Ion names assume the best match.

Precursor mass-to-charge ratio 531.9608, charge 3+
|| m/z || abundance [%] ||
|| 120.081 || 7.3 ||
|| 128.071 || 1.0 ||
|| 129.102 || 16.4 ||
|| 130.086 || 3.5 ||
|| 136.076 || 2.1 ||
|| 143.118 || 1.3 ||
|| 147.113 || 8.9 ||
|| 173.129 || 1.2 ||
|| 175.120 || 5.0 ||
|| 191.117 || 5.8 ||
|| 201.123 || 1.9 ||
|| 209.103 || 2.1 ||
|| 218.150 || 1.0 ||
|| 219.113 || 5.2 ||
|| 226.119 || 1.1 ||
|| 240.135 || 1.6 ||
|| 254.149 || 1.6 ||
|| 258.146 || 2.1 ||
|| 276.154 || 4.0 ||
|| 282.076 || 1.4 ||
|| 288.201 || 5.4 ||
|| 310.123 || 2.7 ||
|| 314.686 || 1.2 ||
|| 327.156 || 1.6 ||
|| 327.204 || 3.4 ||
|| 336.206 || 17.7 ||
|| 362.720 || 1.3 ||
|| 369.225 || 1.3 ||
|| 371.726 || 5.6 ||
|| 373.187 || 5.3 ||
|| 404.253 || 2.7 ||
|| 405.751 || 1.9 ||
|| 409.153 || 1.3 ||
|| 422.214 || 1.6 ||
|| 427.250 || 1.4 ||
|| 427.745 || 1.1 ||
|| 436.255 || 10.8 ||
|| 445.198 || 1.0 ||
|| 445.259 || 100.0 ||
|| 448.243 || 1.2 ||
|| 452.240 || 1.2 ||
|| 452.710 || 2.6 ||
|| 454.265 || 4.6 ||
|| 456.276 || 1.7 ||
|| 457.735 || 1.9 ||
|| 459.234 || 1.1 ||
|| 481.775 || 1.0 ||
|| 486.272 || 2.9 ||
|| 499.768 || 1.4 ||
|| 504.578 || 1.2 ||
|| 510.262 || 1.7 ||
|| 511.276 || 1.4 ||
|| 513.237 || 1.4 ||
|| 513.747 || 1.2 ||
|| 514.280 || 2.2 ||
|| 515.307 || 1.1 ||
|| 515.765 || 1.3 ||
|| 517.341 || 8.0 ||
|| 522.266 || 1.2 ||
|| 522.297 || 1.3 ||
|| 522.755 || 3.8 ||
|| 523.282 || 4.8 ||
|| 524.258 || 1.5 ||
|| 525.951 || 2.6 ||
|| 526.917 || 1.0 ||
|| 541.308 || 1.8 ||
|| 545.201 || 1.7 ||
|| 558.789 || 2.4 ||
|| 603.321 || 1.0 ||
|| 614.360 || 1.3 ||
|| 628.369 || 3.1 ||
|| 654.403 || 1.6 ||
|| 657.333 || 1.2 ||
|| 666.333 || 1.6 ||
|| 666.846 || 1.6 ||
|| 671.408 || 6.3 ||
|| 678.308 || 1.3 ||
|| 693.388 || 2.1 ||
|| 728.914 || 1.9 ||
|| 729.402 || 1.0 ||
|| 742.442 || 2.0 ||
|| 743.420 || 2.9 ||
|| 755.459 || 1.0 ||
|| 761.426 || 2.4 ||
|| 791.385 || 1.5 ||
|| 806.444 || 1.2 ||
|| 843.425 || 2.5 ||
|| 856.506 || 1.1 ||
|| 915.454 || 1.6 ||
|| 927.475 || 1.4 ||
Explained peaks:
y1 175.120
y2 288.201
y4 517.341
y5 654.403
y6 755.459
y7 856.506
y12^2 693.388
y13^2 728.914
b2 209.103
b4^2 219.113
b11^2 603.321
y6-H2O^2 369.225
precursor-H2O^3 525.951
Rank 1: HADIVTTTTHKTLR [90%]
Precursor mass error: -1.8 ppm | Explained intensity: 11% | Backbone bonds with an ion: 10 of 13 | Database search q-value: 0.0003 | Protein match: Serine hydroxymethyltransferase, mitochondrial (SHMT2, P34897) | Location: 270-283 | Species: Homo sapiens | Stretches of unproven order: D3-I4, V5-T7

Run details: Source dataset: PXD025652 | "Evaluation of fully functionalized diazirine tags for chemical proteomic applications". The sample was prepared from Homo sapiens. Cleaved with trypsin. The mass spectrometer used was Orbitrap Fusion Lumos, with HCD as the fragmentation method.